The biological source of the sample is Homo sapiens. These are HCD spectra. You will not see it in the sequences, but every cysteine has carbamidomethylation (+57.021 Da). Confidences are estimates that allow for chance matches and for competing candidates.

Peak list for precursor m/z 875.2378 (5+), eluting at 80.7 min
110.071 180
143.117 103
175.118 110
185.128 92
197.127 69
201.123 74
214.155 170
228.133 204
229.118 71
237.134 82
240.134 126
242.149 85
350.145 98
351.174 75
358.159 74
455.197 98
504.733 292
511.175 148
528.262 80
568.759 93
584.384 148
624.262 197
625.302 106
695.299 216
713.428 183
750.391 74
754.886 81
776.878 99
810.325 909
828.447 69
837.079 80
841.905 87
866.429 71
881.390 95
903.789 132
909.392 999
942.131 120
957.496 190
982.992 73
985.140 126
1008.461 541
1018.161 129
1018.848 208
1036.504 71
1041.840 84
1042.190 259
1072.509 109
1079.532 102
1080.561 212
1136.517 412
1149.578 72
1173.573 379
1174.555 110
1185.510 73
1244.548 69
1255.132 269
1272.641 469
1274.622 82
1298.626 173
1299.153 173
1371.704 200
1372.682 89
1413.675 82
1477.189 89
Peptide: (+42.01)-SEHDLADVVQIAVEDLSPDHPVVLENHVVTDEDEPALKR
Assignment confidence: 99%
Calculated mass: 4371.1507 Da
Matched intensity: 81%
Cleavages seen: 25 of 38
Source protein: Protein BANP (BANP, Q8N9N5)
Observed mass: 4371.153 Da
Residues whose order the peaks leave open: S1-D4, P18-H20, P21-N26, P35-K38
Peaks accounted for: 175.118 [y1]; 584.384 [y5]; 713.428 [y6]; 828.447 [y7]; 957.496 [y8]; 1072.509 [y9]; 1173.573 [y10]; 1272.641 [y11]; 1371.704 [y12]; 754.886 [y13^2]; 1080.561 [y19^2]; 1255.132 [y22^2]; 837.079 [y22^3]; 1298.626 [y23^2]; 903.789 [y24^3]; 942.131 [y25^3]; 985.140 [y26^3]; 1018.161 [y27^3]; 1041.840 [y28^3]; 1079.532 [y29^3]; 511.175 [b4]; 624.262 [b5]; 695.299 [b6]; 810.325 [b7]; 909.392 [b8]; 455.197 [b8^2]; 1008.461 [b9]; 504.733 [b9^2]; 1136.517 [b10]; 568.759 [b10^2]; 625.302 [b11^2]; 528.262 [y9-NH3^2]; 881.390 [a8]; 185.128 [int(LA)]; 197.127 [int(PV)]; 201.123 [int(LS)]; 214.155 [int(QI-CO)]; 228.133 [int(VQ)]; 229.118 [int(DL)]; 237.134 [int(HV)]; 242.149 [int(QI)]; 350.145 [int(PDH)]; 351.174 [int(NHV)]; 358.159 [int(EDL)]; 110.071 [imm. H]